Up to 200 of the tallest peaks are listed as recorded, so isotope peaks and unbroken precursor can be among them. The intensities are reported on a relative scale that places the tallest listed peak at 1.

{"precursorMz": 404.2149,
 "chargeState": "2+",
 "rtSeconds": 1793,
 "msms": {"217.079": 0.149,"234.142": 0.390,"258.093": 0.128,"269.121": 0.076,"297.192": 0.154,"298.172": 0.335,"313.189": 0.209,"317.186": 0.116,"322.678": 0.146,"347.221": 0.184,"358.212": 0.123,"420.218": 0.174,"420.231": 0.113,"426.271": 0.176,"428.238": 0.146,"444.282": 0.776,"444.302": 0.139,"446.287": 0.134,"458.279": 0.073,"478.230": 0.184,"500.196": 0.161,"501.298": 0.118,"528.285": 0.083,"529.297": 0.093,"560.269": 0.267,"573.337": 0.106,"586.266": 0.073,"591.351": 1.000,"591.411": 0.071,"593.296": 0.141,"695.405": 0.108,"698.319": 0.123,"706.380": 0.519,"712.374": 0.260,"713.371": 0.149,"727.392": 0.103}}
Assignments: 234.142 -> y2, 444.282 -> y4, 591.351 -> y5, 706.380 -> y6, 217.079 -> b2, 426.271 -> y4-H2O, 573.337 -> y5-H2O, 358.212 -> internal FPI
Peptide call: TDFPISK [confident]
Chemical formula: C37H58N8O12 | Monoisotopic mass: 806.4174 Da | Residues whose order the peaks leave open: P4-I5, S6-K7

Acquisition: Sample from Flavobacterium johnsoniae. Digested with trypsin. Run on timsTOF Pro.